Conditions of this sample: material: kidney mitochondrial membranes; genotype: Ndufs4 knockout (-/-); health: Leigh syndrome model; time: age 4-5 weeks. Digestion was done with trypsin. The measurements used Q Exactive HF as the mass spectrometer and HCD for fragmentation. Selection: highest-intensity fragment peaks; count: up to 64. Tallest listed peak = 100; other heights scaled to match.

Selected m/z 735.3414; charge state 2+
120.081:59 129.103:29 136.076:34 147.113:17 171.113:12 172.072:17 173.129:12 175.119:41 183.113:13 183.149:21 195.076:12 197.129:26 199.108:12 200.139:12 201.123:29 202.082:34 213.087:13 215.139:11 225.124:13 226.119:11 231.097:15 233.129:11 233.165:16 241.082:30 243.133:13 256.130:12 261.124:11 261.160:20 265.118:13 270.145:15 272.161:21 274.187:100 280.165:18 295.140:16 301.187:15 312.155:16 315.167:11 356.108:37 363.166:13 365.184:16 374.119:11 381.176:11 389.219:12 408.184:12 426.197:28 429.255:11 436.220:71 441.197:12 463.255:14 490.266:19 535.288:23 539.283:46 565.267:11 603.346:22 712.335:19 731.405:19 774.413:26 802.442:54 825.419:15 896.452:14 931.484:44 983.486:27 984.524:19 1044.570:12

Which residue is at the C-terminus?
It is lysine (K).

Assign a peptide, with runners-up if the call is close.
1. EEDLSALFEASMK	90%

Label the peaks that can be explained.
147.113 (y1 +K), 365.184 (y3 +SM), 436.220 (y4 +A), 565.267 (y5 +E), 712.335 (y6 +F), 825.419 (y7 +L), 896.452 (y8 +A), 983.486 (y9 +S), 374.119 (b3 +EED), 129.103 (y1-H2O), 261.124 (y2-NH3), 241.082 (b2-H2O), 356.108 (b3-H2O), 231.097 (a2), 272.161 (int(LSA)), 120.081 (imm F)